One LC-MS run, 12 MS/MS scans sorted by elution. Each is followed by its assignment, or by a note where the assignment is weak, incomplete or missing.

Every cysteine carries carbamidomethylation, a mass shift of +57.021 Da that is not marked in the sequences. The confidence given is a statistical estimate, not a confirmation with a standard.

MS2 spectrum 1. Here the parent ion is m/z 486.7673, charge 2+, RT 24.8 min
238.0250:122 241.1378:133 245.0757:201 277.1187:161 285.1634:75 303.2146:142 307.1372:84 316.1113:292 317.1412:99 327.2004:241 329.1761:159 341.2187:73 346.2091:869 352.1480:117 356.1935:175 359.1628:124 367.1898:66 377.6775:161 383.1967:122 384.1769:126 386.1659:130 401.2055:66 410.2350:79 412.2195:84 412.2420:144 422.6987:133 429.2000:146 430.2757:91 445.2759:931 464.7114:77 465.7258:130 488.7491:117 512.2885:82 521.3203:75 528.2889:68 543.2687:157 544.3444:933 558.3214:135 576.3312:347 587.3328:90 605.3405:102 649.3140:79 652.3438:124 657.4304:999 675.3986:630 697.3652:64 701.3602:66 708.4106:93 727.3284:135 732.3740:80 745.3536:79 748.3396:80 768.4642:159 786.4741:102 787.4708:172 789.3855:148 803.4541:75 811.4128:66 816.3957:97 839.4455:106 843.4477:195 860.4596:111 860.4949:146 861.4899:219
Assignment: ADELVVQAK (strong, 90%)
Interpreted peaks:
316.1113	b3
327.2004	int VVQ
329.1761	y3-NH3
346.2091	y3
401.2055	a4
429.2000	b4
445.2759	y4
544.3444	y5
657.4304	y6
768.4642	y7-H2O
786.4741	y7

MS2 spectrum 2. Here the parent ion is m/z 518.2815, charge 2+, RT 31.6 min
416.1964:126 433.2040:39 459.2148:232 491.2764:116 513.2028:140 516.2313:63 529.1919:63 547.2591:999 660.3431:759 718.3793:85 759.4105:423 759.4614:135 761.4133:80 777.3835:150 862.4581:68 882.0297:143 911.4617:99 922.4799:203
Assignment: IYVIGGNGSR (strong, 90%)
Interpreted peaks:
416.1964	y4-NH3
547.2591	y6
660.3431	y7
759.4105	y8
922.4799	y9

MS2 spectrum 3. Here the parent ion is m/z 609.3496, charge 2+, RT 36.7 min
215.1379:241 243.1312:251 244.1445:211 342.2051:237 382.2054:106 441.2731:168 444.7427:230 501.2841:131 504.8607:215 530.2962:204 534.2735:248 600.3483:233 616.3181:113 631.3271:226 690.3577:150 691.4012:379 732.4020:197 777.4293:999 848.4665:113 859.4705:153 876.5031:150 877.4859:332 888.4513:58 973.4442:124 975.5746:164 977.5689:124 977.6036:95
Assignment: EIVVSFNGKPK (strong, 90%)
Interpreted peaks:
215.1379	a2
243.1312	b2
342.2051	b3
441.2731	b4
600.3483	prec-H2O++
777.4293	y7
859.4705	y8-NH3
876.5031	y8
975.5746	y9

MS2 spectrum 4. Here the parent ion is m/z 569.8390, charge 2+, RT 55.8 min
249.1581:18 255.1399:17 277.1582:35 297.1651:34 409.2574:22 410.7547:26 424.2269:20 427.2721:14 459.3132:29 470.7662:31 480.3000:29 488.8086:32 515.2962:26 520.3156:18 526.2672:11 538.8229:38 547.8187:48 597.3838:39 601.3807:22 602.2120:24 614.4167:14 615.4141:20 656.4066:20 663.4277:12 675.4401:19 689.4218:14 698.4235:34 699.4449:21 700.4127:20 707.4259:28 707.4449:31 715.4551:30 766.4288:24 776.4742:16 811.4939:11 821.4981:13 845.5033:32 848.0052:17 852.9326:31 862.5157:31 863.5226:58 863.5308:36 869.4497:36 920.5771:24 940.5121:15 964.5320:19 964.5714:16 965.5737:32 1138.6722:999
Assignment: YIFTGIIRR (strong, 90%)
Interpreted peaks:
249.1581	a2
277.1582	b2
424.2269	b3
597.3838	y5-NH3
614.4167	y5
715.4551	y6
845.5033	y7-NH3
964.5714	b8

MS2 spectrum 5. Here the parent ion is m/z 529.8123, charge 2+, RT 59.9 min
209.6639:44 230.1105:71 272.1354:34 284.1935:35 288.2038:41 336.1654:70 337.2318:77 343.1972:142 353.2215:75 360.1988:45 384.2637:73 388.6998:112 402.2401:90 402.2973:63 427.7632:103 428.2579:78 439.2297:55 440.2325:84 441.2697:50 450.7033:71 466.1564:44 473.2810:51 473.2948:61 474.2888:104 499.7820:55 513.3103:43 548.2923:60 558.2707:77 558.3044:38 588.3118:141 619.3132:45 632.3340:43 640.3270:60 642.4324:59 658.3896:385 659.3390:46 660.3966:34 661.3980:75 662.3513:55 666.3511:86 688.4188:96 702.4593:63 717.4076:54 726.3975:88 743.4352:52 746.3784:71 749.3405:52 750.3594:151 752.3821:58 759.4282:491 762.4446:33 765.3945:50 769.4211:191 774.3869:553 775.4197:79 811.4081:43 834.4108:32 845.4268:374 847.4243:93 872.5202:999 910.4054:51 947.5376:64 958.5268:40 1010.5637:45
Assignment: SVLTQELLR (strong, 95%)
Interpreted peaks:
288.2038	y2
343.1972	int LTQ
384.2637	y3-NH3
427.7632	y7-H2O++
428.2579	y7-NH3++
513.3103	y4-NH3
640.3270	b6-H2O
658.3896	y5
759.4282	y6
872.5202	y7

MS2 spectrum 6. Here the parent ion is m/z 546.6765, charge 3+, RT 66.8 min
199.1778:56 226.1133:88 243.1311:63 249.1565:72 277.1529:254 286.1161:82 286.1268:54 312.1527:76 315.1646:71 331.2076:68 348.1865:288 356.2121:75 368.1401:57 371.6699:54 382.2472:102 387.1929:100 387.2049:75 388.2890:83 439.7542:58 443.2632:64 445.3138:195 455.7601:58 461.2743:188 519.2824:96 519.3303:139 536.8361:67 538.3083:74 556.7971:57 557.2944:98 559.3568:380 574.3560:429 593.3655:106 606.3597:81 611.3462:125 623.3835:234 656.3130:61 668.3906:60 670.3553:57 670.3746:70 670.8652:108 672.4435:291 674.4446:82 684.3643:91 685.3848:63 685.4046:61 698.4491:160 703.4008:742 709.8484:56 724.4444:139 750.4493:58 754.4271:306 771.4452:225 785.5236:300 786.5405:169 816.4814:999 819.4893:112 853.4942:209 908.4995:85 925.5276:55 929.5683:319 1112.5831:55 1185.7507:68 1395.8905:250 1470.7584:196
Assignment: NKPILGMVIINGLKK (very strong, 99%)
Interpreted peaks:
388.2890	y3
445.3138	y4
536.8361	y10++
559.3568	y5
593.3655	y11++
606.3597	b6-NH3
623.3835	b6
672.4435	y6
698.4491	y13++
754.4271	b7
785.5236	y7
853.4942	b8
1185.7507	y11
1395.8905	y13

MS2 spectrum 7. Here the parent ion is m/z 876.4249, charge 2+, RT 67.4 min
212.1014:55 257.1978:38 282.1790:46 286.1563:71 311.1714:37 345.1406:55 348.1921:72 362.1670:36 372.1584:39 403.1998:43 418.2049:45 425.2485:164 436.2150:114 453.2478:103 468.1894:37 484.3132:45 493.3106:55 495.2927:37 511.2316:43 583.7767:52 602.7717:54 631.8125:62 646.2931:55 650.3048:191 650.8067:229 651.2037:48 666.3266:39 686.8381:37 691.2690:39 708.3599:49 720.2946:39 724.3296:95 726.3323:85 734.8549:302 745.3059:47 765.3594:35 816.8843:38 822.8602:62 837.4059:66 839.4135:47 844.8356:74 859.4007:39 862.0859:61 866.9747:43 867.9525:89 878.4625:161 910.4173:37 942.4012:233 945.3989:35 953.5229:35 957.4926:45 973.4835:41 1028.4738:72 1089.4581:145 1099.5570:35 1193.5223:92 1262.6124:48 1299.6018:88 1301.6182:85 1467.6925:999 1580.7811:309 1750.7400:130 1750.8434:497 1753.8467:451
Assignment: GNLPAPLFCQYTDQK (strong, 90%)
Interpreted peaks:
282.1790	int LPA
345.1406	int TDQ
425.2485	a5
436.2150	b5-NH3
453.2478	b5
650.3048	y10++
650.8067	y10++ isotope
839.4135	y14-NH3++
942.4012	y7
1089.4581	y8
1299.6018	y10
1467.6925	y12
1580.7811	y13

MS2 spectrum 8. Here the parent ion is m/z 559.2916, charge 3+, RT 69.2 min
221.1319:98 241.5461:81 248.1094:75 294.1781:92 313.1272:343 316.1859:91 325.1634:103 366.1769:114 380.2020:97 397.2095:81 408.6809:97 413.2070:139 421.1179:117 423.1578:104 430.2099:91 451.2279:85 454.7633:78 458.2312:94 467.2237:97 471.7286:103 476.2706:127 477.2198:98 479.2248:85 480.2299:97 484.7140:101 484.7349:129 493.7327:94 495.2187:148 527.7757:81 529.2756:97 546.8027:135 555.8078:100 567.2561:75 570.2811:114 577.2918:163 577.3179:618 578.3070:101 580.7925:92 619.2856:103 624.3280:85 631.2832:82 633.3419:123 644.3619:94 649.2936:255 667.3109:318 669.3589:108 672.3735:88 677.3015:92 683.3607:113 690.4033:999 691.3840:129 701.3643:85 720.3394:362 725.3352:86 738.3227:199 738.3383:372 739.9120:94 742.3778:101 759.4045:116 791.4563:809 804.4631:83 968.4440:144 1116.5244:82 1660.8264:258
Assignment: DHLEATAFTITDTLK (very strong, 99%)
Interpreted peaks:
316.1859	int TIT
366.1769	b3
451.2279	int HLEA
467.2237	a4
476.2706	y4
493.7327	b9++
495.2187	b4
546.8027	y10-H2O++
555.8078	y10++
577.3179	y5
649.2936	b6-H2O
667.3109	b6
690.4033	y6
738.3383	b7
791.4563	y7
968.4440	b9-H2O

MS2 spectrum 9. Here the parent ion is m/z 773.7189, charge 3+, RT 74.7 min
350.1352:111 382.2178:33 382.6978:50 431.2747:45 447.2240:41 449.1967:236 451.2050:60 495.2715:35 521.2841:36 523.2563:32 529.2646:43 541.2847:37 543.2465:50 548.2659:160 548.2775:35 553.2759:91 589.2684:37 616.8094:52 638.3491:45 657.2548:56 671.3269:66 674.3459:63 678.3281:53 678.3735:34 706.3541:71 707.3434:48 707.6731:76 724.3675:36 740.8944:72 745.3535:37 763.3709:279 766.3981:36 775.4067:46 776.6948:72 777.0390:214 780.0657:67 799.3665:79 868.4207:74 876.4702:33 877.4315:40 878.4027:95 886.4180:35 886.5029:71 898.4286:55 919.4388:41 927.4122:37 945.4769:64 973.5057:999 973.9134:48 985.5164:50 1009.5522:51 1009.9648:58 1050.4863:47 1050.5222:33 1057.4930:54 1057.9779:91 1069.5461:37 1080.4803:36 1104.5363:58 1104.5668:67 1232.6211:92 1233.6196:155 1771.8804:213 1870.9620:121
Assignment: GYEVVGTGNPIQMPIGPDVYGR (strong, 90%)
Interpreted peaks:
350.1352	b3
449.1967	b4
548.2659	b5
616.8094	y11++
706.3541	b7
745.3535	b8-H2O
763.3709	b8
876.4702	y8
877.4315	y17-H2O++
973.5057	y9
985.5164	y19++
1069.5461	b11-H2O
1104.5363	y10
1232.6211	y11
1771.8804	y17
1870.9620	y18

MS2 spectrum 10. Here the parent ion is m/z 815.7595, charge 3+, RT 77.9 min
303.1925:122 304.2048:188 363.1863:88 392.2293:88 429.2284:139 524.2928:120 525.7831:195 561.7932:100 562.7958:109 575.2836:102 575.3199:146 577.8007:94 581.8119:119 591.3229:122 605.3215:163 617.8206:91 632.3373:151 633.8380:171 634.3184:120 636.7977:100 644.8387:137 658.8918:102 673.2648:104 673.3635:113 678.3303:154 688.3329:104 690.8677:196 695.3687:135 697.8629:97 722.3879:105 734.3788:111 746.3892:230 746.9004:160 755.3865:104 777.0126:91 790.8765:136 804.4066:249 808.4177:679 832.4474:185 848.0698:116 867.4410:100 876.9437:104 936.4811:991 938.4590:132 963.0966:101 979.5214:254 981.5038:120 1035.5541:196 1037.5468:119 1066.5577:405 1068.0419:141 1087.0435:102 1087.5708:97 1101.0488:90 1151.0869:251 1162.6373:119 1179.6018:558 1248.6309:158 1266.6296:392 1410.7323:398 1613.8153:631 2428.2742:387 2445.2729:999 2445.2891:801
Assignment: FKTDINLFSISGSVQNDLYGVK (strong, 90%)
Interpreted peaks:
561.7932	y10++
581.8119	b10-NH3++
605.3215	b5
633.8380	b11++
746.3892	b14-H2O++
755.3865	b14++
808.4177	y7
832.4474	b7
867.4410	b16-H2O++
936.4811	y8
979.5214	b8
981.5038	b18-H2O++
1035.5541	y9
1066.5577	b9
1179.6018	y11
1248.6309	y12-H2O
1266.6296	y12
1410.7323	b13
1613.8153	y15
2445.2729	prec

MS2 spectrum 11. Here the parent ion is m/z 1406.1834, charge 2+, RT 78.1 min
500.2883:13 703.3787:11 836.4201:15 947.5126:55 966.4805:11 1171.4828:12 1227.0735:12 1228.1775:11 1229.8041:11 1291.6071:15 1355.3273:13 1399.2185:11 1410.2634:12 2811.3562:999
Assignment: FSIGINAMLPIQQNLSNGNM[Oxidation]EANYR (weak, 60%)
Interpreted peaks:
500.2883	b5-H2O
703.3787	b7
947.5126	b9
1171.4828	y10
2811.3562	prec

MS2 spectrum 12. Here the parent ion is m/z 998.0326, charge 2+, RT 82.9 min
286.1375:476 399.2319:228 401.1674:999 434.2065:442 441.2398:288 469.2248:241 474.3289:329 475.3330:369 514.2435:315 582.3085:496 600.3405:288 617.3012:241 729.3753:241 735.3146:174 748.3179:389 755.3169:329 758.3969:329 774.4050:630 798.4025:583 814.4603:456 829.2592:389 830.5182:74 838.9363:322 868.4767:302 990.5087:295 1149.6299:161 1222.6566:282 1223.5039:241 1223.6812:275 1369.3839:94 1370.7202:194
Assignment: IDGDLIFPPNYFETIIK (strong, 90%)
Interpreted peaks:
286.1375	b3
401.1674	b4
474.3289	y4
774.4050	b7

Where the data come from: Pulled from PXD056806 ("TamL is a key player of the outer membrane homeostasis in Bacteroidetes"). This sample is of Flavobacterium johnsoniae origin. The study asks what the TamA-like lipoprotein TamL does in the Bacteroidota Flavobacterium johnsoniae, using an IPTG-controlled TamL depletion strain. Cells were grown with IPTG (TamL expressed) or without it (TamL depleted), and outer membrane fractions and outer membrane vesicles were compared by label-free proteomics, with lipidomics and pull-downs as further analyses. The sample: medium: CYE medium. The peptides result from digestion with trypsin. For these measurements the instrument was timsTOF Pro.